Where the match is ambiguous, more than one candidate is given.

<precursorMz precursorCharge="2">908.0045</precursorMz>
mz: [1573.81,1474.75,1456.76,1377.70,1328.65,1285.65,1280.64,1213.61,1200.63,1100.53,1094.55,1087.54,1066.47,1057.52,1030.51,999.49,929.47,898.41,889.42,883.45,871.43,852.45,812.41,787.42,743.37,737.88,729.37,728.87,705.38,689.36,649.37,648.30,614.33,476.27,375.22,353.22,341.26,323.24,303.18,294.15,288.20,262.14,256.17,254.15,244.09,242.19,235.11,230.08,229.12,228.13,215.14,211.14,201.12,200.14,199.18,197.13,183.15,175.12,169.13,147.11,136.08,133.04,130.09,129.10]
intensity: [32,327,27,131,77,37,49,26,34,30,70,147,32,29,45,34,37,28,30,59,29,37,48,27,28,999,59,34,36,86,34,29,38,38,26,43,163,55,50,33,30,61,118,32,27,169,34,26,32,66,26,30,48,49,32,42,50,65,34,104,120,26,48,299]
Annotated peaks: 147.11: y1 +K; 262.14: y2 +D; 375.22: y3 +L; 476.27: y4 +T; 705.38: y6 +TQ; 852.45: y7 +F; 1094.55: y9 +NQ; 1280.64: y11 +SV; 1377.70: y12 +P; 689.36: y12^2; 1474.75: y13 +P; 737.88: y13^2; 1573.81: y14 +V; 787.42: y14^2; 242.19: b2 +LK; 341.26: b3 +V; 129.10: y1-H2O; 130.09: y1-NH3; 728.87: y13-H2O^2; 729.37: y13-NH3^2; 323.24: b3-H2O; 169.13: internal VP-CO; 197.13: internal VP; 201.12: internal LD-CO; 215.14: internal TL; 229.12: internal LD
Likeliest peptide: LKVPPSVNQFTQTLDK, confident
Formula: C82H135N21O25
Share of listed intensity explained: 64%
Cleavages seen: 11 of 15
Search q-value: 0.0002
Source protein: 60S ribosomal protein L7a (PMEA_00021390, A0AAU9VTU9)
Precursor neutral mass: 1813.994 Da
Residues whose order the peaks leave open: L1-K2, S6-V7, N8-Q9, T11-Q12

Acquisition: Sample from Pocillopora acuta. Experimental condition: material: whole larvae (pool of 10); time: stage 4 settler. Protease for the digest: trypsin. Run on Q Exactive HF, fragmented with HCD.